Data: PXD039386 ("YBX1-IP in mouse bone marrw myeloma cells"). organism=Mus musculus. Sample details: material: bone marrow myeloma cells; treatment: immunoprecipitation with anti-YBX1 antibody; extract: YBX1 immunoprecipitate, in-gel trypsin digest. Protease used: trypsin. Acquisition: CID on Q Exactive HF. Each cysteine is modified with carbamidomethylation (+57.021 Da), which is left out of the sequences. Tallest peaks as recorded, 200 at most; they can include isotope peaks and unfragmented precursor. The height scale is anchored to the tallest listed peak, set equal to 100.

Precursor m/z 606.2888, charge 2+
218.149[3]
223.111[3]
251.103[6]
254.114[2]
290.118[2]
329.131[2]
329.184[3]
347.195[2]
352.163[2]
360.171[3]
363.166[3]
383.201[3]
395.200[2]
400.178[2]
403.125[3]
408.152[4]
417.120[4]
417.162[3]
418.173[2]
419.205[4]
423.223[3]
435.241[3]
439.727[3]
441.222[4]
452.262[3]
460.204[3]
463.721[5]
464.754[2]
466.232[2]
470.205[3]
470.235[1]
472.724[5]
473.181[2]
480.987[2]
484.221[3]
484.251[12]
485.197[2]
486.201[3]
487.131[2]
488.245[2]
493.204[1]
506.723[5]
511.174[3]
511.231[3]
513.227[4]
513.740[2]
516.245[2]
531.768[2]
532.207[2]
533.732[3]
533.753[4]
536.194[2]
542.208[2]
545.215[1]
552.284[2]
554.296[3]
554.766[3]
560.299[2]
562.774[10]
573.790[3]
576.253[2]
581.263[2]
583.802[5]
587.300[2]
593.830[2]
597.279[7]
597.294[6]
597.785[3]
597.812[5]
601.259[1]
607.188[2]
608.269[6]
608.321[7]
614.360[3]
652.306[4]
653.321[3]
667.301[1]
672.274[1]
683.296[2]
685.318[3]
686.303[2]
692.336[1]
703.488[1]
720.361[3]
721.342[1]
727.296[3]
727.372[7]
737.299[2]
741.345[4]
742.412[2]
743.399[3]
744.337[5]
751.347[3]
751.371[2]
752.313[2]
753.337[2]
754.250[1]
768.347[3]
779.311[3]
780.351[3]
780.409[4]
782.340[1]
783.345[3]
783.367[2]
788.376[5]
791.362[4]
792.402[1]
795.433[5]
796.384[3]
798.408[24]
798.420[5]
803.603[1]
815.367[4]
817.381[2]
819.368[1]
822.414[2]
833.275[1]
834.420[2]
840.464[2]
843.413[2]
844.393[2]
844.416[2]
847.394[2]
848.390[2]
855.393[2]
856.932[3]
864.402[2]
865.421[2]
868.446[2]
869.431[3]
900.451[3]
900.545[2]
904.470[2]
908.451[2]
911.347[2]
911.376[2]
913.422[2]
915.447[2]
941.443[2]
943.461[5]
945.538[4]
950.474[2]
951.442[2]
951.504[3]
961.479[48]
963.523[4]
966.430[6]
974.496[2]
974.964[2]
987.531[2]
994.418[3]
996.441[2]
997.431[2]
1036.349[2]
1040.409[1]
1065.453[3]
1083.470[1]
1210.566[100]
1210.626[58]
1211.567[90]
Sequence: SYYADKHEAK - 0.99
Mods: none; Elemental formula: C54H78N14O18; Monoisotopic mass: 1210.5619 Da; Mass error: +1.0 ppm; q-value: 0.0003; Species: Mus musculus; Precursor neutral mass: 1210.563 Da; Specificity: one end was not made by the enzyme
Interpreted peaks:
precursor 1211.567
y8 961.479
y7 798.408
y4 484.251
y9^2 562.774
y6 727.372
precursor-H2O^2 597.279
b2 251.103
a8 966.430
y8-H2O 943.461
y8-NH3^2 472.724
y7-H2O 780.409
y2 218.149
b8 994.418
b9 1065.453
y3-H2O 329.184
a2 223.111
precursor-H2O^2+i 597.785
b4 485.197
y3 347.195
internal-KHE 395.200
y4-H2O 466.232